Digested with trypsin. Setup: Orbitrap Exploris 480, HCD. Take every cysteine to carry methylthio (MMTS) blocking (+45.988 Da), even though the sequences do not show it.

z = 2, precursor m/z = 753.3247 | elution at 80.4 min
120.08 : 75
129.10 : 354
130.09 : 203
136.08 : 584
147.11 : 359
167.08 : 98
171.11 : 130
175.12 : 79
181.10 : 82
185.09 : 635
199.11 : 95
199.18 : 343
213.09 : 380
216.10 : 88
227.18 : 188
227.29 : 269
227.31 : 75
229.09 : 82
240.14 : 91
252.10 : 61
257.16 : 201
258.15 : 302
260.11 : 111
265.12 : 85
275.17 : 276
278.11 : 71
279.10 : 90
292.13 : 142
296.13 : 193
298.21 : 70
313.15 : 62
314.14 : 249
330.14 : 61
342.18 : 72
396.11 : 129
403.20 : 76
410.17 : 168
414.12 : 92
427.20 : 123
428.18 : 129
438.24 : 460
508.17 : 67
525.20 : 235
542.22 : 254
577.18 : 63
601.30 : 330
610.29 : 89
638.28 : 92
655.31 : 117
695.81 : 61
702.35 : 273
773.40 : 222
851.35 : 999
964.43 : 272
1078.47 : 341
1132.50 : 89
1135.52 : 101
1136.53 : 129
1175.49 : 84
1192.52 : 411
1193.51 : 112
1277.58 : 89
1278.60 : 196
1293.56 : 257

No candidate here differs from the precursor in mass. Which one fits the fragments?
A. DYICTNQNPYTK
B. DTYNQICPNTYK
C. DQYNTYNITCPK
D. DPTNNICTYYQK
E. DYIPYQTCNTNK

Answer: D
Series b and y, matched ions: 3 for A, 2 for B, 2 for C, 16 for D and 3 for E.

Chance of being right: 0.99
Labelled peaks:
y1: 147.11
y2: 275.17
y3: 438.24
y4: 601.30
y5: 702.35
y6: 851.35
y7: 964.43
y8: 1078.47
y9: 1192.52
y10: 1293.56
y11(2+): 695.81
b2: 213.09
b3: 314.14
b4: 428.18
b5: 542.22
b6: 655.31
y1-H2O: 129.10
y1-NH3: 130.09
y2-H2O: 257.16
y2-NH3: 258.15
y9-NH3: 1175.49
b3-H2O: 296.13
b4-H2O: 410.17
b5-NH3: 525.20
b6-NH3: 638.28
a2: 185.09
int. PT-CO: 171.11
int. PT-H2O: 181.10
int. PT: 199.11
int. TN: 216.10
int. NN: 229.09
int. TY: 265.12
int. YQ: 292.13
int. PTN: 313.15
int. TNN: 330.14
int. NNI: 342.18
int. CTY-H2O: 396.11
int. CTY: 414.12
int. PTNN: 427.20
int. CTYY: 577.18
imm(Y): 136.08